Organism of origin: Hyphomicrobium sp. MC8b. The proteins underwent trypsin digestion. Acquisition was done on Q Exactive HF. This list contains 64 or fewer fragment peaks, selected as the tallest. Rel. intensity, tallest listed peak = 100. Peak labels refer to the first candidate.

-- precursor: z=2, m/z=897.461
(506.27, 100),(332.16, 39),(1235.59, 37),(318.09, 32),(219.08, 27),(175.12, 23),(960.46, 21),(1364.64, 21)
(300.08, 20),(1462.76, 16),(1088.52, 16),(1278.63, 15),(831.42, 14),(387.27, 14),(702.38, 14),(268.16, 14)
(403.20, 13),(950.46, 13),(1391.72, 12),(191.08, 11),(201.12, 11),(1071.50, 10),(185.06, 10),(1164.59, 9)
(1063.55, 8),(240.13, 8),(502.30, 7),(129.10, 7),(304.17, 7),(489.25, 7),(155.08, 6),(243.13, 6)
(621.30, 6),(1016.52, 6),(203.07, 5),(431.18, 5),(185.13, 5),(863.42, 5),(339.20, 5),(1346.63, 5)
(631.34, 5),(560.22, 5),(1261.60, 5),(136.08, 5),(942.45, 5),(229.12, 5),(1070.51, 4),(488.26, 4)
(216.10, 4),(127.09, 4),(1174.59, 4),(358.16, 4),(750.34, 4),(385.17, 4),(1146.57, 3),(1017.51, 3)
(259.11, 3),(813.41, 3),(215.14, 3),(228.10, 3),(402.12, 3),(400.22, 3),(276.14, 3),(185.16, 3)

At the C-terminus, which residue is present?
Arginine, i.e. R.

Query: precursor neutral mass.
The calculation (m/z − 1.00728) × 2 returns 1792.907 Da.

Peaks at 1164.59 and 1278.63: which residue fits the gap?
Observed difference: 114.04. Matching residue: asparagine (N). Residue mass: 114.04.

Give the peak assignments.
175.12,y1
506.27,y4
621.30,y5
750.34,y6
863.42,y7
950.46,y8
1063.55,y9
1164.59,y10
1278.63,y11
1391.72,y12
1462.76,y13
219.08,b2
332.16,b3
403.20,b4
488.26,y4-H2O
489.25,y4-NH3
1146.57,y10-H2O
1261.60,y11-NH3
155.08,b2-CH4SO
268.16,b3-CH4SO
339.20,b4-CH4SO
191.08,a2
304.17,a3
185.13,int AI
201.12,int LS
215.14,int TL
216.10,int NT
243.13,int LE

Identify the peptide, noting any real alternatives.
M[Oxidation]AIALNTLSLEDPSFR, 0.99

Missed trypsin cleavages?
No.